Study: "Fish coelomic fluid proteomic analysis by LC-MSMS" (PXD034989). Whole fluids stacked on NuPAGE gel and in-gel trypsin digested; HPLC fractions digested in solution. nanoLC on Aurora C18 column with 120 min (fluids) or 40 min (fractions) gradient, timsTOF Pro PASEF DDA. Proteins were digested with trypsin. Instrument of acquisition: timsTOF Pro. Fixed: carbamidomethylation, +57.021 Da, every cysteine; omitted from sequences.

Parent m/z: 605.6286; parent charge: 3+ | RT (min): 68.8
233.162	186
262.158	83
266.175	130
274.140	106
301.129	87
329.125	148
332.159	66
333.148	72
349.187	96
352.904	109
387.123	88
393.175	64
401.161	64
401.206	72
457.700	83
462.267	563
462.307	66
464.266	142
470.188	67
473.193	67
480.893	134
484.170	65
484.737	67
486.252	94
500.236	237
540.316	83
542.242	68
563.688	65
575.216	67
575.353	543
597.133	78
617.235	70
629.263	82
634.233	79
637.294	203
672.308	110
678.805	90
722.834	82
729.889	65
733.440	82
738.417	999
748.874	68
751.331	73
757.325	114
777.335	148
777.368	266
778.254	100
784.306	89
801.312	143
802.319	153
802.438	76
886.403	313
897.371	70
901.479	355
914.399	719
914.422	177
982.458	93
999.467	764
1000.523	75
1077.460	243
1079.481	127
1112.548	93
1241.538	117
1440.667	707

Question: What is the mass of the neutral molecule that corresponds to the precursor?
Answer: 1813.864 Da [(m/z − 1.00728) × 3].

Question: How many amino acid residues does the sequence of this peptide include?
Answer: It has 15 residues.

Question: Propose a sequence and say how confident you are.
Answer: YHVNDDGLYYLISSR
Chance of being right: 99%

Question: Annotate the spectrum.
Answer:
349.187: y3 +SSR
462.267: y4 +I
575.353: y5 +L
738.417: y6 +Y
901.479: y7 +Y
301.129: b2 +YH
629.263: b5 +VND
801.312: b7 +DG
401.161: b7++
914.399: b8 +L
457.700: b8++
1077.460: b9 +Y
777.368: b13++
332.159: y3-NH3
748.874: y13-H2O++
897.371: b8-NH3
886.403: a8
Probably mixed in: FIIPACLPQHDFAER (3+), giving y5 637.294, y8 999.467, y9 1112.548, y12 1440.667